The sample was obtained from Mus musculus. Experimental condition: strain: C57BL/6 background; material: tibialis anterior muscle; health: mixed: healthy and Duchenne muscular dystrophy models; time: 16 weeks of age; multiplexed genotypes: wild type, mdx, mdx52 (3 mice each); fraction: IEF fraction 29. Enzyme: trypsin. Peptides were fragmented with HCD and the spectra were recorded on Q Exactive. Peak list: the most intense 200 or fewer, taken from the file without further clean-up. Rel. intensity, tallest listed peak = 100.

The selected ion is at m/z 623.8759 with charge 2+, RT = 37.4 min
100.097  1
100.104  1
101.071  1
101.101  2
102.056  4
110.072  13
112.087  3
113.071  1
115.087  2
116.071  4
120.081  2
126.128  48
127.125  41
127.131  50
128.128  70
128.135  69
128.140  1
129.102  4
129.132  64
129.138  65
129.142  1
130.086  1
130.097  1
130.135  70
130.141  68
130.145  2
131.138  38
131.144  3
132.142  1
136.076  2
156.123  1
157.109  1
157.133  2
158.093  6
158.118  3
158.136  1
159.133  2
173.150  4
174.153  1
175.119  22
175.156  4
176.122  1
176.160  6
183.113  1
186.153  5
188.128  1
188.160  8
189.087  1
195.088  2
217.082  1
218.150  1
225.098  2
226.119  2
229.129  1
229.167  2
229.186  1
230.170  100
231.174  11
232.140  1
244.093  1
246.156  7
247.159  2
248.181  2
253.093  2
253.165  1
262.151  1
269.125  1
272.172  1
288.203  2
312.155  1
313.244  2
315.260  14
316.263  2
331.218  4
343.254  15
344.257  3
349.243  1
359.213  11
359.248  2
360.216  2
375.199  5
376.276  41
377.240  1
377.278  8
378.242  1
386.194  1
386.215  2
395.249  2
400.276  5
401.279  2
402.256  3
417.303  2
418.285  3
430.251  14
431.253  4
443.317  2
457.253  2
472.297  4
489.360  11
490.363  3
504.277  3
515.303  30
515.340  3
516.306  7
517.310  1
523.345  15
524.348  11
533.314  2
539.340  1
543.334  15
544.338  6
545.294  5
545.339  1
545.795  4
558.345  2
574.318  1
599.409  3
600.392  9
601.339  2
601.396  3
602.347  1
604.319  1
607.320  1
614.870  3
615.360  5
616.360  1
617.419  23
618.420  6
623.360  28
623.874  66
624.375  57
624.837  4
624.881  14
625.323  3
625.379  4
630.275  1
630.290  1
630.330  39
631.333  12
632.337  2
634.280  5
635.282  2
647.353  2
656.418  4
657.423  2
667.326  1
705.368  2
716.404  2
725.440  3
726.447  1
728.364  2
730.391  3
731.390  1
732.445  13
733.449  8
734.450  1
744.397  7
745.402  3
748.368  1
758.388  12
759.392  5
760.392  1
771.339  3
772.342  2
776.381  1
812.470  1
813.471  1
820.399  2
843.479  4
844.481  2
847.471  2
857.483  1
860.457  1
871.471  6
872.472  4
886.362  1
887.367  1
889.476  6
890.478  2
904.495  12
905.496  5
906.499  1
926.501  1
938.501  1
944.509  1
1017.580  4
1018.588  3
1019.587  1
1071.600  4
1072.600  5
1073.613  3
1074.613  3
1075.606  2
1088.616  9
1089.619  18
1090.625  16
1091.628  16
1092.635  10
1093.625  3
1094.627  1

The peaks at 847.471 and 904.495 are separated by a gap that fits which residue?
Here the gap is 57.024, a match for glycine (G) with its residue mass of 57.021.

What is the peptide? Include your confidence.
(+229.16)-LGDDQLK(+229.16)
Match probability: 85%
Other candidates: (+229.16)-IGDDQIK(+229.16) (15%)
Leucine and isoleucine cannot be told apart here.

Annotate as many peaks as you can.
376.28 y1; 489.36 y2; 617.42 y3; 732.45 y4; 847.47 y5; 904.50 y6; 343.25 b1; 400.28 b2; 515.30 b3; 630.33 b4; 758.39 b5; 871.47 b6; 359.25 y1-NH3; 599.41 y3-H2O; 600.39 y3-NH3; 315.26 a1; 730.39 a5; 843.48 a6; 614.87 precursor-H2O^2+; 615.36 precursor-NH3^2+; 623.87 precursor^2+; 101.07 imm(Q); 230.17 tag ion; 126.13 tag reporter; 127.13 tag reporter; 127.13 tag reporter; 128.13 tag reporter; 128.14 tag reporter; 128.14 tag reporter; 129.13 tag reporter; 129.14 tag reporter; 129.14 tag reporter; 130.14 tag reporter; 130.14 tag reporter; 130.15 tag reporter; 131.14 tag reporter; 131.14 tag reporter; 132.14 tag reporter iso1; 231.17 tag ion iso1; 316.26 a1 iso1; 344.26 b1 iso1; 377.28 y1 iso1; 401.28 b2 iso1; 490.36 y2 iso1; 516.31 b3 iso1; 517.31 b3 iso2; 601.40 y3-NH3 iso1; 618.42 y3 iso1; 624.38 precursor^2+ iso1; 624.88 precursor^2+ iso2; 625.38 precursor^2+ iso3; 631.33 b4 iso1; 632.34 b4 iso2; 731.39 a5 iso1; 733.45 y4 iso1; 734.45 y4 iso2; 759.39 b5 iso1; 760.39 b5 iso2; 844.48 a6 iso1; 872.47 b6 iso1; 905.50 y6 iso1; 906.50 y6 iso2

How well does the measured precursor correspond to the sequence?
A theoretical m/z of 623.8740 puts the error at +3.0 ppm.

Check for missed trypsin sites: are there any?
No missed cleavages.

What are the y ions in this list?
y1, y2, y3, y4, y5 and y6.